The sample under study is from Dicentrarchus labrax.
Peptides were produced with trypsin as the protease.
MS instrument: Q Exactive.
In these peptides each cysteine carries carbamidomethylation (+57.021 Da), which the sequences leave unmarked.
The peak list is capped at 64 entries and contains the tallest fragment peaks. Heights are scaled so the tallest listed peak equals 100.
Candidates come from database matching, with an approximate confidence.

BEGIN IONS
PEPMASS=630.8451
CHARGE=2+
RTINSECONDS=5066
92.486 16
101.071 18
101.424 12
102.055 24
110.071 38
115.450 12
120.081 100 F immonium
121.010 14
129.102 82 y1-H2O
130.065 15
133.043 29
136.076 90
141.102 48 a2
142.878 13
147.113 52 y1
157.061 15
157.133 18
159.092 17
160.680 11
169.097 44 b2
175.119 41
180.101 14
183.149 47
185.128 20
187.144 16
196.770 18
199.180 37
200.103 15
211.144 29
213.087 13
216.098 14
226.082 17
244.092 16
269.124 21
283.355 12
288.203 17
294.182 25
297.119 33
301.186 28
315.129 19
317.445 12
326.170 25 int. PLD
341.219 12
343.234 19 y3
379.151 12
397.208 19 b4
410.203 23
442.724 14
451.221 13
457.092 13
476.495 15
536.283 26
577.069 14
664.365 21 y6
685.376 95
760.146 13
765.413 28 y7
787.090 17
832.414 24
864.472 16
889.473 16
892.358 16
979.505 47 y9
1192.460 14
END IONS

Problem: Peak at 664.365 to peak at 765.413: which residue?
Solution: With a residue mass of 101.048, threonine (T) matches the gap of 101.048.

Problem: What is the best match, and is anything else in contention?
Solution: {"APLDVTFSSPVK": "99%"}

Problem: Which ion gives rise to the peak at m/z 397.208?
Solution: m/z 397.208 is assigned as b4, that is, the first 4 residues (APLD), charge 1+.

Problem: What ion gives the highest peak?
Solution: m/z 120.081 represents F immonium, namely the immonium ion of phenylalanine.

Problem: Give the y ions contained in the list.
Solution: y1, y3, y6, y7 and y9.

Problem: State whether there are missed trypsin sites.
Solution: There are none.